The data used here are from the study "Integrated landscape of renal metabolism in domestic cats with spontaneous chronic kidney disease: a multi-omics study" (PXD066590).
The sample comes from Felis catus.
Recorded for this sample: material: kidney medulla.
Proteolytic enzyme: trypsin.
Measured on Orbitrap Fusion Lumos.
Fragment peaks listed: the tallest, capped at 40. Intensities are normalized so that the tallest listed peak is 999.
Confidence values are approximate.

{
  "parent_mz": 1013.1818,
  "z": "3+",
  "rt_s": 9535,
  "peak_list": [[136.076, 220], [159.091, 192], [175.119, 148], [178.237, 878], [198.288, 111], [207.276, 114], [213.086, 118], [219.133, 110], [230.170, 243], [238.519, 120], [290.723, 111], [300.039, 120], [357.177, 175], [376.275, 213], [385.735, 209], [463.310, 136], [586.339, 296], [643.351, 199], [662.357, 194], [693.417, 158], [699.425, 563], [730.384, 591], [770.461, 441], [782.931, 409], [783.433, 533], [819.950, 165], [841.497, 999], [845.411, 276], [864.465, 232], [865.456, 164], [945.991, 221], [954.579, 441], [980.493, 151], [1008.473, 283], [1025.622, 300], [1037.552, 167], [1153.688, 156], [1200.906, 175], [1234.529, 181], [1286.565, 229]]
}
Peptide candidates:
  (tmt)-VEQIAAIAQELNELDYYDSPSVNAR | near certain
PTMs: a TMT 6/10/11-plex tag on the N-terminus; Precursor mass error: -0.2 ppm; Intensity explained: 52%; Bonds covered: 13 of 24; Protein match: Actinin alpha 1 (ACTN1, A0ABI8ADT8); Position in protein: 460-484; Protein's organism: Felis catus; Residues the ladder does not order: V1-Q3, E10-L14, D15-Y16, P20-A24
What each peak is: 175.12 -> y1, 643.35 -> y6, 730.38 -> y7, 845.41 -> y8, 1008.47 -> y9, 1286.57 -> y11, 586.34 -> b3, 699.43 -> b4, 770.46 -> b5, 841.50 -> b6, 954.58 -> b7, 1025.62 -> b8, 1153.69 -> b9, 357.18 -> int ELN, 136.08 -> immonium Y, 230.17 -> whole tag